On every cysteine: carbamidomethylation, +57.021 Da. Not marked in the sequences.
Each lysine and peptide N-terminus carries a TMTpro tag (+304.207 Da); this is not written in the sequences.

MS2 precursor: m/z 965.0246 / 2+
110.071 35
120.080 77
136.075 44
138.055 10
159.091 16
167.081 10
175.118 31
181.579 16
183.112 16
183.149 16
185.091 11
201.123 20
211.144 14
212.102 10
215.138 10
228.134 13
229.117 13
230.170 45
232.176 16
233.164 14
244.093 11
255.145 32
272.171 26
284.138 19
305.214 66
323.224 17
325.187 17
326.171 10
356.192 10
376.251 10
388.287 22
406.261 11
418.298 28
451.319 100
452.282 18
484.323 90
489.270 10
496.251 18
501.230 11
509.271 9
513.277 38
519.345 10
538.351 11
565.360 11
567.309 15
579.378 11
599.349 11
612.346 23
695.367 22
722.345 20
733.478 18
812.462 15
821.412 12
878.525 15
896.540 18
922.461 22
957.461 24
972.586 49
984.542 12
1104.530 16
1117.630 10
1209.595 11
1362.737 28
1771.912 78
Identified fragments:
484.32  y4
120.08  imm(F)
305.21  cleaved tag
972.59  y8
255.15  y2-NH3
175.12  y1
1362.74  y11
272.17  y2
957.46  b5
695.37  b3
452.28  b1
1104.53  b6
567.31  b2
599.35  y5
489.27  int. DFLI
Top hit: FDQFDFLIDIVPR - near certain, 99%
Modifications: only the fixed ones | Precursor mass error: -1.1 ppm | Bonds covered: 9 of 12 | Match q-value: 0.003 | Source protein: Nuclear transcription factor Y subunit gamma (Nfyc, P70353) | Taxon: Mus musculus | Measured neutral mass: 1928.035 Da | Order not fixed by the main ion series: F4-D5, I10-V11

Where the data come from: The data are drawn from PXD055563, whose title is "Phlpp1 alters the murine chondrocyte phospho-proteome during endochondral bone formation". The sample was sourced from Mus musculus. The sample: material: chondrocytes; extract: total protein (unenriched); fraction: 02. Protein cleavage by trypsin. For these measurements the instrument was Orbitrap Fusion Lumos.